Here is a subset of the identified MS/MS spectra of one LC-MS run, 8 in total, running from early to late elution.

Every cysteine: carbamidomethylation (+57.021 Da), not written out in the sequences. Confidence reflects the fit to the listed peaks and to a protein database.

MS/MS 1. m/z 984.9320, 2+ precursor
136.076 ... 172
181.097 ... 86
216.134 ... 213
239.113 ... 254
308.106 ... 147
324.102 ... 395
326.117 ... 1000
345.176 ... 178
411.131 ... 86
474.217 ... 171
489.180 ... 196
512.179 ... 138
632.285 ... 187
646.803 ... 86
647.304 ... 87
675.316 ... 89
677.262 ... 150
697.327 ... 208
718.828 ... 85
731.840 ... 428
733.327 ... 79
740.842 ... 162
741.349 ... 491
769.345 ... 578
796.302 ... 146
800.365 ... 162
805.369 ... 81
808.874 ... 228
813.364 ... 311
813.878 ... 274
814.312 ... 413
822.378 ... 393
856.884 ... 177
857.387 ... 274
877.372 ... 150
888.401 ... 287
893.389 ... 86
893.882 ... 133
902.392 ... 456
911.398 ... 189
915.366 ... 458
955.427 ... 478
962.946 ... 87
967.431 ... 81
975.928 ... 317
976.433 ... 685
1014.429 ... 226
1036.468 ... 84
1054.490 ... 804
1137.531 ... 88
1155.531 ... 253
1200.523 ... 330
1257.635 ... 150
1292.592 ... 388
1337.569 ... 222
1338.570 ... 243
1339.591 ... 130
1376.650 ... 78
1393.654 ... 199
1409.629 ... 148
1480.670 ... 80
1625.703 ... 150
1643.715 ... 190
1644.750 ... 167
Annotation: {"326.12": "y2 +CF", "489.18": "y3 +Y", "677.26": "y5 +TS", "814.31": "y6 +H", "915.37": "y7 +T", "1014.43": "y8 +V", "1200.52": "y9 +W", "1337.57": "y10 +H", "877.37": "y14 2+", "216.13": "b2 +SK", "345.18": "b3 +E", "474.22": "b4 +E", "632.29": "b6 +SA", "769.35": "b7 +H", "955.43": "b8 +W", "1054.49": "b9 +V", "1155.53": "b10 +T", "1292.59": "b11 +H", "646.80": "b11 2+", "1393.65": "b12 +T", "697.33": "b12 2+", "1480.67": "b13 +S", "740.84": "b13 2+", "1643.72": "b14 +Y", "822.38": "b14 2+", "902.39": "b15 2+ +C", "308.11": "y2-H2O", "796.30": "y6-H2O", "1036.47": "b9-H2O", "1137.53": "b10-H2O", "731.84": "b13-H2O 2+", "1625.70": "b14-H2O", "813.36": "b14-H2O 2+", "893.39": "b15-H2O 2+", "893.88": "b15-NH3 2+", "741.35": "a7", "975.93": "precursor-H2O 2+", "239.11": "TH internal", "324.10": "YC internal", "411.13": "SYC internal", "512.18": "TSYC internal", "136.08": "imm Y", "647.30": "b11 2+ M+1", "976.43": "precursor-H2O 2+ M+1", "1338.57": "y10 M+1"}
Ranked matches: {"SKEESAHWVTHTSYCF": "99%"}
Precursor error: +1.1 ppm; Cleavages seen: 13 of 15; Order not fixed by the main ion series: S1-K2, S5-A6

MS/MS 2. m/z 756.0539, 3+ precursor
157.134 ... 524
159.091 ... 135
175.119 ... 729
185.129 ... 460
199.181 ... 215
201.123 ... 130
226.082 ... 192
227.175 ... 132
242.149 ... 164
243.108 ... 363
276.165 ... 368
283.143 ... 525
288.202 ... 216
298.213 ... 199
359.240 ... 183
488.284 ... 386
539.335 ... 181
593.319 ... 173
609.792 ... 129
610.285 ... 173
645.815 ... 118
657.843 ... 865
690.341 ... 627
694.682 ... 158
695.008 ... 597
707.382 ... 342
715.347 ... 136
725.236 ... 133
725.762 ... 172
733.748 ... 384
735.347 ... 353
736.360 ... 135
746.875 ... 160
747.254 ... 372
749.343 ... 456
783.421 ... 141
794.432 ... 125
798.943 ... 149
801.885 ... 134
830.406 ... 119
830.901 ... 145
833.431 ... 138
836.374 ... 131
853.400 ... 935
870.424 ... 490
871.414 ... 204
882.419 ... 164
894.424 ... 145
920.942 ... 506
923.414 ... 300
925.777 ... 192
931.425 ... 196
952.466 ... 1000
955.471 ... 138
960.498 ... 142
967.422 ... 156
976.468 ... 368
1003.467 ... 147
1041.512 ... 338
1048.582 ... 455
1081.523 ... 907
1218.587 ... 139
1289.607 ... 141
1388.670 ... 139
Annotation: {"175.12": "y1 +R", "288.20": "y2 +L", "359.24": "y3 +A", "488.28": "y4 +E", "690.34": "y6 +SD", "853.40": "y7 +Y", "952.47": "y8 +V", "1081.52": "y9 +E", "1218.59": "y10 +H", "609.79": "y10 2+", "1289.61": "y11 +A", "1388.67": "y12 +V", "801.89": "y14 2+ +DV", "870.42": "y15 2+ +H", "920.94": "y16 2+ +T", "1041.51": "y18 2+ +LQ", "694.68": "y18 3+", "185.13": "b2 +AL", "298.21": "b3 +L", "1048.58": "b10", "593.32": "b11 2+ +H", "657.84": "b12 2+ +E", "707.38": "b13 2+ +V", "836.37": "y7-NH3", "976.47": "y17-NH3 2+", "960.50": "b9-NH3", "157.13": "a2", "199.18": "LL-CO internal", "227.18": "LL internal", "242.15": "LQ internal"}
Ranked matches: {"ALLQTHDVVAHEVYSDEALR": "99%"}
Precursor error: +0.4 ppm; Cleavages seen: 16 of 19; Order not fixed by the main ion series: A1-L2, D7-V8, S15-D16

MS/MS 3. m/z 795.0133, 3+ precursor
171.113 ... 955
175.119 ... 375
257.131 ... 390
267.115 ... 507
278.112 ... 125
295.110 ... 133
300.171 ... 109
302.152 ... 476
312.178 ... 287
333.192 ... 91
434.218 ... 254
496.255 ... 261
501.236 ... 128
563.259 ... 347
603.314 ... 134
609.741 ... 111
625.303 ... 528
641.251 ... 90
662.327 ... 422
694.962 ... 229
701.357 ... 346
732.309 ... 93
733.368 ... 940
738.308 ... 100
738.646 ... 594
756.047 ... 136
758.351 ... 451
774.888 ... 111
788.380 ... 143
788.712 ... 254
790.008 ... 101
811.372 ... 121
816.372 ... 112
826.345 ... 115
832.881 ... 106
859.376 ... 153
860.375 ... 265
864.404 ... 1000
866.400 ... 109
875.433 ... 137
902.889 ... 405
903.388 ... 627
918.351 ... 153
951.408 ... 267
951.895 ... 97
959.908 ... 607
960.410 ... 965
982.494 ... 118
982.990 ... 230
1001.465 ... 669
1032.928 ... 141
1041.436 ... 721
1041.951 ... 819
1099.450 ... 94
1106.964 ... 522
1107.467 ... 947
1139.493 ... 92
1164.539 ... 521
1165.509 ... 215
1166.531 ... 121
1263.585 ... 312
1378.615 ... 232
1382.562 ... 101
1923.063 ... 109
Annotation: {"175.12": "y1 +R", "434.22": "y3 +MQ", "563.26": "y4 +E", "662.33": "y5 +V", "733.37": "y6 +A", "864.40": "y7 +M", "1001.47": "y8 +H", "501.24": "y8 2+", "1164.54": "y9 +Y", "1263.59": "y10 +V", "1378.62": "y11 +D", "758.35": "y12 2+ +H", "859.38": "y14 2+ +SD", "902.89": "y15 2+ +S", "959.91": "y16 2+ +N", "1041.44": "y17 2+ +Y", "1106.96": "y18 2+ +M", "738.31": "y18 3+", "171.11": "b2 +AV", "302.15": "b3 +M", "1382.56": "b12", "951.41": "y16-NH3 2+", "1032.93": "y17-NH3 2+", "267.12": "MY-CO internal", "278.11": "YN internal", "295.11": "MY internal", "903.39": "y15 2+ M+1", "960.41": "y16 2+ M+1", "1107.47": "y18 2+ M+1"}
Ranked matches: {"AVMYNSSDHDVYHMAVEMQR": "99%"}
Precursor error: -0.4 ppm; Cleavages seen: 16 of 19; Order not fixed by the main ion series: A1-V2, S7-D8, M18-Q19

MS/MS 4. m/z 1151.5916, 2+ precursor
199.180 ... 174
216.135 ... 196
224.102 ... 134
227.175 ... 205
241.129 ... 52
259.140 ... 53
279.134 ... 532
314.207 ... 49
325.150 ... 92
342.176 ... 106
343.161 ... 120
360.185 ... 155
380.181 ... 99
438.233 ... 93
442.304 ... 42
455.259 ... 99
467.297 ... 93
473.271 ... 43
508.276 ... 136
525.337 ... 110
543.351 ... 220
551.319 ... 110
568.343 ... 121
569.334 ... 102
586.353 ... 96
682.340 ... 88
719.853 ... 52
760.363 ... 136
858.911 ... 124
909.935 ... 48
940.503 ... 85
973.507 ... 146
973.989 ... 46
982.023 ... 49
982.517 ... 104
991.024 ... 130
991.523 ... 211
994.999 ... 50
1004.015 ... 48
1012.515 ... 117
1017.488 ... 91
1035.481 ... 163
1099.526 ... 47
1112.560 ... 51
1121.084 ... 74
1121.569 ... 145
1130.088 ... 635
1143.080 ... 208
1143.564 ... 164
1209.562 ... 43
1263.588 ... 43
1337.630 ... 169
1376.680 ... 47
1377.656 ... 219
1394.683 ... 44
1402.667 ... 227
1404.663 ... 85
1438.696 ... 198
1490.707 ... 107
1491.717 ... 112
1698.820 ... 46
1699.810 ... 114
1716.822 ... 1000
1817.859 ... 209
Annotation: {"279.13": "y2 +PY", "380.18": "y3 +T", "508.28": "y4 +K", "760.36": "y6 +HD", "1035.48": "y8 +QF", "1263.59": "y10 +LD", "1377.66": "y11 +N", "1490.71": "y12 +L", "1716.82": "y14 +PE", "858.91": "y14 2+", "1817.86": "y15 +T", "586.35": "b5", "1012.52": "b17 2+", "1017.49": "y8-H2O", "1698.82": "y14-H2O", "1699.81": "y14-NH3", "467.30": "b4-H2O", "568.34": "b5-H2O", "569.33": "b5-NH3", "1004.02": "b17-NH3 2+", "1143.08": "precursor-NH3 2+", "216.14": "SK internal", "343.16": "NLD internal", "682.34": "PELNLD internal", "1491.72": "y12 M+1"}
Ranked matches: {"[Carbamyl]-LLSKTPELNLDQFHDKTPY": "95%"}
Precursor error: +2.0 ppm; Cleavages seen: 10 of 18; Order not fixed by the main ion series: L1-K4, P6-E7, L10-D11, Q12-F13, H14-D15, P18-Y19

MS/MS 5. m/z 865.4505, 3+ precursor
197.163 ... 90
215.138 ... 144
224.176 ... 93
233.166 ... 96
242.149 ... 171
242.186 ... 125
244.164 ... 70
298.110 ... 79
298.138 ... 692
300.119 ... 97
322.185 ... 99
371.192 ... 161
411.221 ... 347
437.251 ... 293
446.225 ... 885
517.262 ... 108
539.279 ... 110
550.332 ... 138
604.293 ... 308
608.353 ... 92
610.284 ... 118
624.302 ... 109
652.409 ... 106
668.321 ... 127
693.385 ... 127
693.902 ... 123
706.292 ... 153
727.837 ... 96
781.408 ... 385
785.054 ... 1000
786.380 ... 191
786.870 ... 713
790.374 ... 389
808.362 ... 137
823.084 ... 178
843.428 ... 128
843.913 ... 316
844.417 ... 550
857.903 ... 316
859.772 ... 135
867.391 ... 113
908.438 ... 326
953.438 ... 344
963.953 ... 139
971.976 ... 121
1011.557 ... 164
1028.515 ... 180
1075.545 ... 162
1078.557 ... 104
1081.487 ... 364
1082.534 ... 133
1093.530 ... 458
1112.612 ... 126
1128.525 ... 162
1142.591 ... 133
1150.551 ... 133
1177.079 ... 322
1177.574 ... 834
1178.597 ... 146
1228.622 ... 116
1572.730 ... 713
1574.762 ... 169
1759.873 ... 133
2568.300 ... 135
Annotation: {"446.23": "y4", "517.26": "y5 +A", "604.29": "y6 +S", "790.37": "y7 +W", "953.44": "y8 +Y", "1081.49": "y9 +Q", "1572.73": "y14", "786.87": "y14 2+", "843.43": "y15 2+ +L", "971.98": "y17 2+ +QE", "1028.52": "y18 2+ +L", "1177.08": "y21 2+ +PAE", "785.05": "y21 3+", "242.19": "b2 +KL", "652.41": "b6", "224.18": "b2-H2O", "859.77": "precursor-NH3 3+", "298.14": "PAE internal", "300.12": "PSD internal", "371.19": "ELQ internal", "411.22": "LPAE internal", "539.28": "PAELQ internal", "668.32": "PAELQE internal", "1177.57": "y21 2+ M+1"}
Ranked matches: {"KLPAELQELPGLSHQYWSAPSDK": "99%"}
Precursor error: +4.6 ppm; Cleavages seen: 11 of 22; Order not fixed by the main ion series: K1-L2, P3-E5, Q7-E8, P10-H14, P20-K23

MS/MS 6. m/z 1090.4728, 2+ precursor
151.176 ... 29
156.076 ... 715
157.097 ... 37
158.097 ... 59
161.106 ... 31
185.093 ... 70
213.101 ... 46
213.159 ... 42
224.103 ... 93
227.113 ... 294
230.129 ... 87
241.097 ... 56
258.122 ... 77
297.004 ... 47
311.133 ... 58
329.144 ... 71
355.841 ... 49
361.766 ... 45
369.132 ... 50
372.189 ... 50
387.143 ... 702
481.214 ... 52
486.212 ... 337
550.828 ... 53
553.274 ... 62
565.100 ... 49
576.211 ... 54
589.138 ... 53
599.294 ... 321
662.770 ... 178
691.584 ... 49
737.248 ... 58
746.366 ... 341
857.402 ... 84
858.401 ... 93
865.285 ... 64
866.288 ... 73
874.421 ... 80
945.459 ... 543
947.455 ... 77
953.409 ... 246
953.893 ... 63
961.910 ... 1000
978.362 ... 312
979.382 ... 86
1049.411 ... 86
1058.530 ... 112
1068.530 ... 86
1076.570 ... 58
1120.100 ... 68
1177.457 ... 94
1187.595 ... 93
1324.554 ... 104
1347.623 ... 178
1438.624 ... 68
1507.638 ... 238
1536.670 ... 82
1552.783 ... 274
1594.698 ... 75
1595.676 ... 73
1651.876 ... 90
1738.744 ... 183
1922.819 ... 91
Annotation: {"156.08": "y1 +H", "227.11": "y2 +A", "387.14": "y3 +C", "486.21": "y4 +V", "599.29": "y5 +L", "746.37": "y6 +F", "874.42": "y7 +Q", "945.46": "y8 +A", "1058.53": "y9 +I", "1187.60": "y10 +E", "1347.62": "y11 +C", "1507.64": "y12 +C", "1594.70": "y13 +S", "1738.74": "y15 +GS", "1922.82": "y17 +PS", "961.91": "y17 2+", "258.12": "b2 +WA", "369.13": "y3-H2O", "857.40": "y7-NH3", "953.41": "y17-NH3 2+", "481.21": "b5-H2O", "230.13": "a2", "157.10": "PS-CO internal", "185.09": "PS internal", "213.16": "LV internal", "329.14": "PSGS internal", "576.21": "PSGSSC internal"}
Ranked matches: {"WAPSGSSCCEIAQFLVCAH": "99%"}
Precursor error: +1.2 ppm; Cleavages seen: 15 of 18; Order not fixed by the main ion series: W1-A2, P3-S4, G5-S6

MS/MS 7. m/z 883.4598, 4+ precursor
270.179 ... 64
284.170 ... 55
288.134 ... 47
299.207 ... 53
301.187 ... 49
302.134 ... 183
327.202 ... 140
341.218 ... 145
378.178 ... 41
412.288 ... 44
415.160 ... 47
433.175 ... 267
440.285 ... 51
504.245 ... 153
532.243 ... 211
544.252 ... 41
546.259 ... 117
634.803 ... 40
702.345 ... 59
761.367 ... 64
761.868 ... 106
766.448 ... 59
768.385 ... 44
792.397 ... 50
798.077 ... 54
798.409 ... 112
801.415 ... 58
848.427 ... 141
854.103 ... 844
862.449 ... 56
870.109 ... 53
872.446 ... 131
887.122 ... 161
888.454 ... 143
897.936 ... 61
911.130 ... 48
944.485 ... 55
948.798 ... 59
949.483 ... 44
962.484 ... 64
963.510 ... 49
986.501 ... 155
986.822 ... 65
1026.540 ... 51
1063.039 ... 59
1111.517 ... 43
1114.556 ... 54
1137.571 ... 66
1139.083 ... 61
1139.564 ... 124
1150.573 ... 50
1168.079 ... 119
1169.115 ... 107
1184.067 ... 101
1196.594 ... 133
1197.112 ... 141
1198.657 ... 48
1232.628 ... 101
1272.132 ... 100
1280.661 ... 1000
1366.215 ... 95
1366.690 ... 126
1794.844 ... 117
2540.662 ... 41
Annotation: {"284.17": "y2 +HK", "544.25": "y4 +ME", "1026.54": "y8", "1794.84": "y15", "897.94": "y15 2+", "1063.04": "y18 2+ +TTK", "1168.08": "y20 2+ +PL", "1196.59": "y21 2+ +G", "798.08": "y21 3+", "1280.66": "y23 2+ +PA", "854.10": "y23 3+", "887.12": "y24 3+ +V", "433.18": "b4", "532.24": "b5 +V", "702.35": "b7 +LG", "801.42": "b8 +V", "872.45": "b9 +A", "768.39": "y6-NH3", "1137.57": "y9-NH3", "1272.13": "y23-NH3 2+", "415.16": "b4-H2O", "504.25": "a5", "270.18": "VLG internal", "302.13": "VSD internal", "327.20": "TKP internal", "341.22": "LGVA internal", "798.41": "y21 3+ M+1"}
Ranked matches: {"MVSDVLGVAVPAGPLTTKPDYAGHQLQQIMEHK": "90%"}
Precursor error: +1.1 ppm; Cleavages seen: 13 of 32; Order not fixed by the main ion series: M1-D4, L6-G7, P11-A12, P14-L15, T16-K18, P19-Q25, L26-I29, M30-E31, H32-K33

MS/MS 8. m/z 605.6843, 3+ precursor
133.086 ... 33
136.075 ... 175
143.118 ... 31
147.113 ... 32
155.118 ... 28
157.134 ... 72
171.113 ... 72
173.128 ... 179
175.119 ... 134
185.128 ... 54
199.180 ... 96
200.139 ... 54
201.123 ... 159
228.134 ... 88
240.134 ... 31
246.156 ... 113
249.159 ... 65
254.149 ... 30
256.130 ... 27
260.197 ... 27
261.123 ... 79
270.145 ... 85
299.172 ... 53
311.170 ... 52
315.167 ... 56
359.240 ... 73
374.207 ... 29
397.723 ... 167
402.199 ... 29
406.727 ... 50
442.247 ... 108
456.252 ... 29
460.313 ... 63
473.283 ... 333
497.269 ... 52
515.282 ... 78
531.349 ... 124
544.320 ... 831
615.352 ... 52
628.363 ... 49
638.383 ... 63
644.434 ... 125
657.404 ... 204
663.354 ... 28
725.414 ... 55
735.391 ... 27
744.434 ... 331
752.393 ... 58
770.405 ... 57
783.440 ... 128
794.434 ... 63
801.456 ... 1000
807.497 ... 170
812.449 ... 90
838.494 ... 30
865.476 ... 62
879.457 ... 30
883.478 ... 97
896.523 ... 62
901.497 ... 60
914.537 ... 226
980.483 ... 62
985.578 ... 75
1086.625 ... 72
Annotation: {"175.12": "y1 +R", "246.16": "y2 +A", "359.24": "y3 +I", "473.28": "y4 +N", "544.32": "y5 +A", "657.40": "y6 +L", "744.43": "y7 +S", "801.46": "y8 +G", "914.54": "y9 +L", "985.58": "y10 +A", "1086.63": "y11 +T", "201.12": "b2 +IS", "515.28": "b5 +SIN", "628.36": "b6 +L", "901.50": "b9 +TTA", "456.25": "y4-NH3", "783.44": "y8-H2O", "896.52": "y9-H2O", "270.15": "b3-H2O", "497.27": "b5-H2O", "812.45": "b8-H2O", "173.13": "a2", "143.12": "LG-CO internal", "157.13": "AL-CO internal", "171.11": "LG internal", "185.13": "AL internal", "200.14": "IN-CO internal", "228.13": "IN internal", "299.17": "LAN internal", "315.17": "SIN internal", "402.20": "SSIN internal"}
Ranked matches: {"ISSINLTTALGSLANIAR": "99%"}
Precursor error: +2.7 ppm; Cleavages seen: 14 of 17; Order not fixed by the main ion series: I1-S2, S3-N5

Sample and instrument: Sample species: Homo sapiens. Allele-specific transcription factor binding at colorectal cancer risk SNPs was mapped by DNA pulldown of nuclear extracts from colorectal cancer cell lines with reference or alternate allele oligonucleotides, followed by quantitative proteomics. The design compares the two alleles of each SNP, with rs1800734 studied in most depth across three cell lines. Sample conditions: strain: LoVo. The peptide ions were fragmented by HCD.